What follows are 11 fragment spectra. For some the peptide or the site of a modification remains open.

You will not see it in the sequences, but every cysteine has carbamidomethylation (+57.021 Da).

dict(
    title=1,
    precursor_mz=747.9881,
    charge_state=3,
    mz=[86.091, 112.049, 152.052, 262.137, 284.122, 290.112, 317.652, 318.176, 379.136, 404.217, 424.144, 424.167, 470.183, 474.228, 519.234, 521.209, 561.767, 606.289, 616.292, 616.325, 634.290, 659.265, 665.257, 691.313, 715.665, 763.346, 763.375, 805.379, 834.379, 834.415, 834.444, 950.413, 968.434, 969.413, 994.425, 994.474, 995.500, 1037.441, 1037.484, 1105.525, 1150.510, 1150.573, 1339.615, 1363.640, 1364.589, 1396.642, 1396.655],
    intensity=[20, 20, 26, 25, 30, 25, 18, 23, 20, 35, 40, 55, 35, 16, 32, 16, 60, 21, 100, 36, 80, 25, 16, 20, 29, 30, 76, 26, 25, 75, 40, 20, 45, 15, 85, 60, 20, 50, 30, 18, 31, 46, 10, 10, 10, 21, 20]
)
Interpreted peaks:
- 262.14: y2 +DK
- 404.22: y4 +AA
- 519.23: y5 +D
- 616.29: y6 +P
- 763.38: y7 +F
- 834.42: y8 +A
- 994.43: y9 +C
- 521.21: b5
- 634.29: b6 +L
- 317.65: b6++
- 968.43: b9 +NGY
- 1339.62: y12-H3PO4
- 1396.64: y13-H3PO4
- 950.41: b9-H2O
- 1037.44: b10-H3PO4
- 1150.51: b11-H3PO4
- 691.31: b13-H3PO4++
- 284.12: internal PDA
- 470.18: internal PDAAD
Best match: HGDNPLNGYS(ph)ICAFPDAADK
Conf.: 0.95
Elemental formula: C93H137N26O35PS
Theoretical neutral mass: 2240.9198 Da
Error: +10.1 ppm

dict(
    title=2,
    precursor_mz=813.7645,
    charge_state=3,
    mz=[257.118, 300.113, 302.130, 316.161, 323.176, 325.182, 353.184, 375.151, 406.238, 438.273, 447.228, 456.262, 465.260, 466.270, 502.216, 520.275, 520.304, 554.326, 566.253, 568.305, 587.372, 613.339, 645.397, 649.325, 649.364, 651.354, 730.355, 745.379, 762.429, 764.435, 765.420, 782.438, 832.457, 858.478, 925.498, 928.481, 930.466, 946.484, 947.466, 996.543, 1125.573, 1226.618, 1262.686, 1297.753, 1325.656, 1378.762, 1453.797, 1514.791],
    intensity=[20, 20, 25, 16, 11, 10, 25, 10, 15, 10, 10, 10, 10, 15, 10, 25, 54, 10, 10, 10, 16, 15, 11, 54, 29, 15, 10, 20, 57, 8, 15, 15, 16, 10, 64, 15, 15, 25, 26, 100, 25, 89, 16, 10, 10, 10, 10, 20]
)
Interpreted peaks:
- 649.33: y5
- 762.43: y6 +I
- 1125.57: y9 +EAY
- 1226.62: y10 +T
- 1325.66: y11 +V
- 554.33: b5
- 782.44: b7 +DL
- 1514.79: b14
- 316.16: y5-H2O++
- 745.38: y6-NH3
- 353.18: b3-NH3
- 466.27: b4-NH3
- 651.35: b6-H2O
- 764.44: b7-H2O
- 765.42: b7-NH3
Best match: QQILADLFGQVTEAYIEPTFR
Conf.: 0.90
Elemental formula: C112H171N27O34
Theoretical neutral mass: 2438.2482 Da
Error: +9.6 ppm

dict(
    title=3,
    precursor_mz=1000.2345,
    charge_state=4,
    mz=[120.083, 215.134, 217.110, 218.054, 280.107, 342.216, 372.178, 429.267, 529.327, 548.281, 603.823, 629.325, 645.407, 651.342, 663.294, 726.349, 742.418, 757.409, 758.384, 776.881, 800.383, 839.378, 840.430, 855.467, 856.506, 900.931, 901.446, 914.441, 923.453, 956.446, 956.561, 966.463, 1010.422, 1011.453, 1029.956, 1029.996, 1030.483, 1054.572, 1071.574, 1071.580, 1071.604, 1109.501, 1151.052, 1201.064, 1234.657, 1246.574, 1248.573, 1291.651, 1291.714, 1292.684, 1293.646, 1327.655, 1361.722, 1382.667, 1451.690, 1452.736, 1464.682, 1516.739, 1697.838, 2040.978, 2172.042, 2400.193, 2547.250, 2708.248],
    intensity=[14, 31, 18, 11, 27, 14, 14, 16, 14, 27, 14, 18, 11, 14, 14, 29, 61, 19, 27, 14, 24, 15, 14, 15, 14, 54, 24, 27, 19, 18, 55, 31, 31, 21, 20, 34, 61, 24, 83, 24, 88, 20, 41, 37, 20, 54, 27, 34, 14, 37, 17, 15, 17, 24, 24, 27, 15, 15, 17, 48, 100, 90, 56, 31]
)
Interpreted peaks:
- 548.28: y4
- 1010.42: y8
- 1109.50: y9 +V
- 1246.57: y10 +H
- 900.93: y16++
- 1029.96: y18++ +EE
- 2172.04: y19 +I
- 1151.05: y20++ +E
- 2547.25: y22 +FV
- 742.42: b7
- 956.56: b9 +LT
- 1071.58: b10 +D
- 1234.66: b11 +Y
- 1291.65: b12 +G
- 1451.69: b13 +C
- 726.35: b13++
- 1697.84: b15 +FV
- 956.45: y17-H2O++
- 1054.57: b10-NH3
- 840.43: b15-H2O++
- 372.18: internal EIE
- 120.08: imm(F)
Best match: LTGRVTNLTDYGCFVEIEEGVEGLVHVSEMDWTNK
Conf.: 0.90
Elemental formula: C174H269N45O59S2
Theoretical neutral mass: 3996.8874 Da
Error: +5.4 ppm

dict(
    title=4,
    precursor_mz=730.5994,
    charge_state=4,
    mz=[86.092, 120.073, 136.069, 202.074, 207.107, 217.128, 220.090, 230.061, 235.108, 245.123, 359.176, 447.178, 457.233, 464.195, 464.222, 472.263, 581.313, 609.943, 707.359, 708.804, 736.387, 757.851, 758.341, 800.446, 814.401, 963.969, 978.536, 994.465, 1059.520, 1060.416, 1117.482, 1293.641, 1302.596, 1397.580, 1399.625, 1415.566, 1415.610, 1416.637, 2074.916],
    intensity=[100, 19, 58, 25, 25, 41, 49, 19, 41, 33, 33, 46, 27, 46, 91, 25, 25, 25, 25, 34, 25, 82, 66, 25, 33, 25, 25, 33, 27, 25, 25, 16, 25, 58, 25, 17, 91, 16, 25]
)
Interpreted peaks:
- 220.09: y2 +NS
- 464.22: y4 +PF
- 994.47: y9
- 235.11: b2 +YA
- 1060.42: b9
- 1415.57: b13
- 1397.58: b13-H2O
- 359.18: internal PFN
Best match: YATDDNNHEGALNVIQAVLDNTSPFNS
Conf.: 0.60

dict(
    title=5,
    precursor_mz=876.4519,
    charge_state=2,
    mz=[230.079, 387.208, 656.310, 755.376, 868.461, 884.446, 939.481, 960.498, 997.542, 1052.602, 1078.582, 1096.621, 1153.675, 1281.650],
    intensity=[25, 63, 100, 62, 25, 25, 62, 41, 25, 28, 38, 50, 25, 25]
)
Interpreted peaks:
- 387.21: y3 +PDR
- 656.31: y6 +PGD
- 755.38: y7 +V
- 868.46: y8 +I
- 939.48: y9 +A
- 1052.60: y10 +L
- 230.08: b2 +ND
- 884.45: b9
- 997.54: b10 +I
- 1096.62: b11 +V
- 1078.58: b11-H2O
Best match: NDLQGATLAIVPGDPDR
Conf.: 0.90
Elemental formula: C74H122N22O27
Theoretical neutral mass: 1750.8850 Da
Error: +2.4 ppm

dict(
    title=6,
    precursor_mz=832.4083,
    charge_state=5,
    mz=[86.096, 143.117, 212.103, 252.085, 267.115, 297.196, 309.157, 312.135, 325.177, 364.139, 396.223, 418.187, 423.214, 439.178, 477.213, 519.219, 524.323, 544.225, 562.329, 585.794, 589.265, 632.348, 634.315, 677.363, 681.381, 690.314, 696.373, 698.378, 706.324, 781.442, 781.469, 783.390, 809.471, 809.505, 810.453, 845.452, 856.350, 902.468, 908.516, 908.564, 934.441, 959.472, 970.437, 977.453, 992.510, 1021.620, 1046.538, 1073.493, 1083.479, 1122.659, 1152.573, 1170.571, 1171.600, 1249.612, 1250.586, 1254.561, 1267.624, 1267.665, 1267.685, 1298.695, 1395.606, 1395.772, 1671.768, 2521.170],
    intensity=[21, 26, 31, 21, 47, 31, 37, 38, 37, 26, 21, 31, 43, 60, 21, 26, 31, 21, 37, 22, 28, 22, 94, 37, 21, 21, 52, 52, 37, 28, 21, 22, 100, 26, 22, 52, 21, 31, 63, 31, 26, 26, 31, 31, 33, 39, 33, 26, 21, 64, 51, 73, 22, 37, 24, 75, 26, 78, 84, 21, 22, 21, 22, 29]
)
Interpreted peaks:
- 585.79: y11++
- 1267.67: y12 +P
- 1170.57: b11
- 1267.62: b12 +P
- 634.32: b12++
- 1152.57: y11-H2O
- 1249.61: b12-H2O
- 1250.59: b24-NH3++
- 86.10: imm(L/I)
Best match: T(ph)VLEALPAASHPM(ox)DVM(ox)RTGVSALGCTLPEKEGHTVSGAR
Conf.: 0.40
Runners-up: TVLEALPAAS(ph)HPM(ox)DVM(ox)RTGVSALGCTLPEKEGHTVSGAR [0.05]; TVLEALPAASHPM(ox)DVM(ox)RTGVS(ph)ALGCTLPEKEGHTVSGAR [0.05]

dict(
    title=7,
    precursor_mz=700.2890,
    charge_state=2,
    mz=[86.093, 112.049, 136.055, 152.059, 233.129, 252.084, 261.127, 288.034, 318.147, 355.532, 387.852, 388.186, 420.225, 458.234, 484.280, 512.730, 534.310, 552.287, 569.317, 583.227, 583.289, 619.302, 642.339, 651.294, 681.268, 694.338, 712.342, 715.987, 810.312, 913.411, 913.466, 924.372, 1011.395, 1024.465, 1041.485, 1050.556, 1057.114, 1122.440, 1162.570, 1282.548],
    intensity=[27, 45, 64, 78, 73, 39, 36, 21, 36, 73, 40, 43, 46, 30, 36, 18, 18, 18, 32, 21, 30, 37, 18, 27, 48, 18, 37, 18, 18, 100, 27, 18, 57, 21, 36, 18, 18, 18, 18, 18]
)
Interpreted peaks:
- 681.27: y5
- 810.31: y6 +E
- 1011.40: y8 +SN
- 261.13: b2 +M(ox)L
- 420.23: y4-H3PO4
- 583.29: y5-H3PO4
- 712.34: y6-H3PO4
- 913.41: y8-H3PO4
- 233.13: a2
- 651.29: p-H3PO4++
Best match: M(ox)LQSNEYFS(ph)GK
Conf.: 0.99
Elemental formula: C57H87N14O23PS
Theoretical neutral mass: 1398.5527 Da
Error: +7.7 ppm

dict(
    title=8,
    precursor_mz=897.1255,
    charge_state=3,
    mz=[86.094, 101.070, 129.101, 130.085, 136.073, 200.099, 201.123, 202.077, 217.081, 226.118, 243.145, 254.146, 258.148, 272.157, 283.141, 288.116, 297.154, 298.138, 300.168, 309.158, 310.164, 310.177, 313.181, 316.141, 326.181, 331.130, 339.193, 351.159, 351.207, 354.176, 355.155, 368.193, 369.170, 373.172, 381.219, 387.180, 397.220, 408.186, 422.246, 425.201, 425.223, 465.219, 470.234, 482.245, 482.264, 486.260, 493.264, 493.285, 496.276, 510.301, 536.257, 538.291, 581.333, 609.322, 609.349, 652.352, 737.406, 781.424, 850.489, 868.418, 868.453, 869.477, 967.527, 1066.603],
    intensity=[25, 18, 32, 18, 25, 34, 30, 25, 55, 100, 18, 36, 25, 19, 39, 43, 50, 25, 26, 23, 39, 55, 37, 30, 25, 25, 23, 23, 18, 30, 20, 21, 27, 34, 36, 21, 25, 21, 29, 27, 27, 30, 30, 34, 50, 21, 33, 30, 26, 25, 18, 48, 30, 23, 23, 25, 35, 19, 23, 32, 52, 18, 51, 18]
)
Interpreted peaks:
- 310.18: y2 +YK
- 381.22: y3 +A
- 482.26: y4 +T
- 581.33: y5 +V
- 781.42: y7 +EA
- 868.45: y8 +S
- 967.53: y9 +V
- 1066.60: y10 +V
- 283.14: b3 +GPQ
- 354.18: b4 +A
- 425.22: b5 +A
- 538.29: b6 +L
- 609.35: b7 +A
- 737.41: b8 +Q
- 850.49: b9 +I
- 130.09: y1-NH3
- 868.42: y17-NH3++
- 408.19: b5-NH3
- 258.15: internal ISG
- 331.13: internal NSE
- 373.17: internal SGLD
- 86.09: imm(L/I)
- 136.07: imm(Y)
Best match: GPQAALAQISGLDANSEVVSEAVTAYK
Conf.: 0.90
Elemental formula: C116H189N31O42
Theoretical neutral mass: 2688.3606 Da
Error: -2.2 ppm

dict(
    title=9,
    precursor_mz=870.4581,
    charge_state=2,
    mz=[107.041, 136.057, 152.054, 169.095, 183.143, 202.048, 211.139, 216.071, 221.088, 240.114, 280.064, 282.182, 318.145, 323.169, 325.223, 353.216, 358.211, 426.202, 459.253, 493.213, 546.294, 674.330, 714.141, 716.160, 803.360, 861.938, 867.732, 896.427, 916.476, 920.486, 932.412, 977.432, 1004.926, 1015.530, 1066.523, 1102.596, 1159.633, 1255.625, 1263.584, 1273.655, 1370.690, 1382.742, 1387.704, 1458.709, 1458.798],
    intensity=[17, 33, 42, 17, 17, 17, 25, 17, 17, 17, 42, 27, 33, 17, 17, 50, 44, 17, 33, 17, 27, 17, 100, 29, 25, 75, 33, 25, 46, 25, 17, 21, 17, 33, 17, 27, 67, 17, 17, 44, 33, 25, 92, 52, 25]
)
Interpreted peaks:
- 358.21: y3 +PNK
- 459.25: y4 +T
- 546.29: y5 +S
- 916.48: y8 +LEQ
- 1015.53: y9 +V
- 1273.66: y12 +NGS
- 1387.70: y13 +N
- 1458.71: y14 +A
- 169.10: b2 +AP
- 282.18: b3 +L
- 353.22: b4 +A
- 1255.63: y12-H2O
- 920.49: b10-NH3
- 325.22: a4
- 861.94: p-NH3++
Best match: APLANNGSVLEQSTPNK
Conf.: 0.99
Elemental formula: C73H122N22O27
Theoretical neutral mass: 1738.8850 Da
Error: +9.6 ppm

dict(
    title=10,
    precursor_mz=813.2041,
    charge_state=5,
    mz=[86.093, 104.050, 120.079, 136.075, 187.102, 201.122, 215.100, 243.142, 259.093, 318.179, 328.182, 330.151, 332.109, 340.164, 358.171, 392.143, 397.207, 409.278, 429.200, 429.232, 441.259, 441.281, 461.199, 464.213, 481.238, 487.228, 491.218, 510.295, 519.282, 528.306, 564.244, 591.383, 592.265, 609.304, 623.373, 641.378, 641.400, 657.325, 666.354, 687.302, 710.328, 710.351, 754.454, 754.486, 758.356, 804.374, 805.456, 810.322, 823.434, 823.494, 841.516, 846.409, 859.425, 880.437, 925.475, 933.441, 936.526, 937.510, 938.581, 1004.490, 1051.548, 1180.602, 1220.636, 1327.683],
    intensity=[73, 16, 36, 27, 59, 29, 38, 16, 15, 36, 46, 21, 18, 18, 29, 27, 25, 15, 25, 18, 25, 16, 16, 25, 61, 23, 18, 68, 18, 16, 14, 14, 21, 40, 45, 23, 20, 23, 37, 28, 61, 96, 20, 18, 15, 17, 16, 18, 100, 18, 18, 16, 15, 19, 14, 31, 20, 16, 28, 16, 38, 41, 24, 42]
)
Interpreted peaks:
- 318.18: y3 +NGK
- 481.24: y4 +Y
- 609.30: y5 +Q
- 710.35: y6 +T
- 823.43: y7 +I
- 936.53: y8 +I
- 1051.55: y9 +D
- 1180.60: y10 +E
- 1327.68: y11 +F
- 215.10: b2 +DV
- 328.18: b3 +I
- 441.28: b4 +L
- 528.31: b5 +S
- 641.38: b6 +L
- 754.49: b7 +I
- 841.52: b8 +S
- 464.21: y4-NH3
- 592.27: y5-NH3
- 933.44: y16-H2O++
- 510.30: b5-H2O
- 623.37: b6-H2O
- 823.49: b8-H2O
- 201.12: internal LS
- 259.09: internal EE
- 332.11: internal DDT
- 358.17: internal AGTQ
- 429.20: internal AEEV
- 491.22: internal VFED
- 120.08: imm(F)
- 136.08: imm(Y)
Best match: DVILSLISLDYDDTLMAAAGTQAEEVFEDIITQYNGK
Conf.: 0.90
Elemental formula: C179H281N41O64S
Theoretical neutral mass: 4060.9715 Da
Error: +3.1 ppm

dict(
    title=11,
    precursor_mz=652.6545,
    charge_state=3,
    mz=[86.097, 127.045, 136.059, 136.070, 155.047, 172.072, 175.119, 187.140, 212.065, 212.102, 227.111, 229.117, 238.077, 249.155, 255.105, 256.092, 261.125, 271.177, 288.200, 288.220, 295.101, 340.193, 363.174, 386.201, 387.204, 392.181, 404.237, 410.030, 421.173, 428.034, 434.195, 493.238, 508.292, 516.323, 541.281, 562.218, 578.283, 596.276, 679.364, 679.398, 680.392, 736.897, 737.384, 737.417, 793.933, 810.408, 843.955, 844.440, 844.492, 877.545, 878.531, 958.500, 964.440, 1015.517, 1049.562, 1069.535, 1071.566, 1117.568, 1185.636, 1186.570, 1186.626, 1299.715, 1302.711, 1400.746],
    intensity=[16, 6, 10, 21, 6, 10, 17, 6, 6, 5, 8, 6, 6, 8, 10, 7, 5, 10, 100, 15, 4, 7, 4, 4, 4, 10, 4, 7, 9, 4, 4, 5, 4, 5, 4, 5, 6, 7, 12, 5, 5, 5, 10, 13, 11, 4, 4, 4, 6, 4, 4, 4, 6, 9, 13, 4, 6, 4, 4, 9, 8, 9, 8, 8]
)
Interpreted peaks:
- 175.12: y1 +R
- 288.20: y2 +L
- 516.32: y4 +LD
- 679.36: y5 +Y
- 340.19: y5++
- 1049.56: y9
- 1302.71: y11 +PR
- 172.07: b2 +GN
- 386.20: b4 +TI
- 964.44: b9
- 271.18: y2-NH3
- 736.90: y13-H3PO4++
- 843.96: y15-H3PO4++
- 155.05: b2-NH3
- 255.11: b3-H2O
- 256.09: b3-NH3
- 229.12: internal LD
- 392.18: internal YLD
- 86.10: imm(L/I)
Best match: GNTIS(ph)TPRGDVVYLDLR
Conf.: 0.50
Runners-up: GNTIST(ph)PRGDVVYLDLR [0.45]

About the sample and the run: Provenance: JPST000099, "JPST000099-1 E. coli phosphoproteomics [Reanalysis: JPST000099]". Organism(s): Escherichia coli. The digest was prepared with trypsin. Mass spectrometer: TripleTOF 5600.